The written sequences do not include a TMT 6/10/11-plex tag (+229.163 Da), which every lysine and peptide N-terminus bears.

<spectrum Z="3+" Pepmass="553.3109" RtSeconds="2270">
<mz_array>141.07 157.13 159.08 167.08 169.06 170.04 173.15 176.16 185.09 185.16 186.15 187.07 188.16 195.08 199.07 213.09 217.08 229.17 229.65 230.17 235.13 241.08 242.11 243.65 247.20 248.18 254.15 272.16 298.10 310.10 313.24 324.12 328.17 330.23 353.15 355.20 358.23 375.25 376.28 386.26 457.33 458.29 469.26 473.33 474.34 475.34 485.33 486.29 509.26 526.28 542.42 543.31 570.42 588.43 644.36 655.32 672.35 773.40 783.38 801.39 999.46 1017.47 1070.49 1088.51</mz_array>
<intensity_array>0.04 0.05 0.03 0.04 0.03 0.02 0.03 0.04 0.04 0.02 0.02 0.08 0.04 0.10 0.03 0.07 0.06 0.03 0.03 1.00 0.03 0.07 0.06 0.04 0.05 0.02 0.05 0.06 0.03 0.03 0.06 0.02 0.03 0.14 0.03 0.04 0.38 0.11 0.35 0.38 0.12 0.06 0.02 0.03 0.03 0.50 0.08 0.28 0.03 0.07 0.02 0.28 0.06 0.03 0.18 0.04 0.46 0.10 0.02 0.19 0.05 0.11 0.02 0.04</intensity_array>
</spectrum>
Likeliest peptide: unassigned

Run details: The analysed material came from Lathyrus oleraceus subsp. oleraceus. Sample details: material: seed protein isolate. Protease used: trypsin. MS2 spectra: HCD, acquired on Q Exactive.